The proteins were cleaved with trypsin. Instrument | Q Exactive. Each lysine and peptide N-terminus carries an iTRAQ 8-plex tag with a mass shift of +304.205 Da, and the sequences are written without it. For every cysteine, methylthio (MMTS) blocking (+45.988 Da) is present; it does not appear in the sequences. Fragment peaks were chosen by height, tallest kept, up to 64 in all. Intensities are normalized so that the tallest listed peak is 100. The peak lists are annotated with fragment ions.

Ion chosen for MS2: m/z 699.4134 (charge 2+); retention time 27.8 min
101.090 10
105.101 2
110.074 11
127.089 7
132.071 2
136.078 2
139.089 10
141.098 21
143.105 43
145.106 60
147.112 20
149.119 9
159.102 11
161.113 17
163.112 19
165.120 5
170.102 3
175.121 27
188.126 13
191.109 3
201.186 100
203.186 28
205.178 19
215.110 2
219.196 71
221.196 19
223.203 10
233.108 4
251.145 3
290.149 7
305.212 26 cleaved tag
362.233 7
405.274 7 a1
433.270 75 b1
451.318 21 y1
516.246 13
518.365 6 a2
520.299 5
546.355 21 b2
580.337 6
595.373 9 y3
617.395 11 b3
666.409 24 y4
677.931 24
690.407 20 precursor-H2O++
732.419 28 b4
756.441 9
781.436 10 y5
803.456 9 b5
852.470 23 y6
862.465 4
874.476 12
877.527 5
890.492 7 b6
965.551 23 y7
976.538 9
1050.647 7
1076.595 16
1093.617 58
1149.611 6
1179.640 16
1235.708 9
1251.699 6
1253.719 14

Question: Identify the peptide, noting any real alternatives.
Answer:
  QIADASGK, probability 99%

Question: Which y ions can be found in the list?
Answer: y1, y3, y4, y5, y6 and y7.

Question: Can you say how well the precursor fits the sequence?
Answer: Calculation gives m/z 699.4141, hence an error of -0.9 ppm.

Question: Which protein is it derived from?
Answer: Putative chaperone DnaJ (Lalb_Chr16g0384001, A0A6A4NXM9, Lupinus albus), residues 192 to 199 (shared; other genes: 1).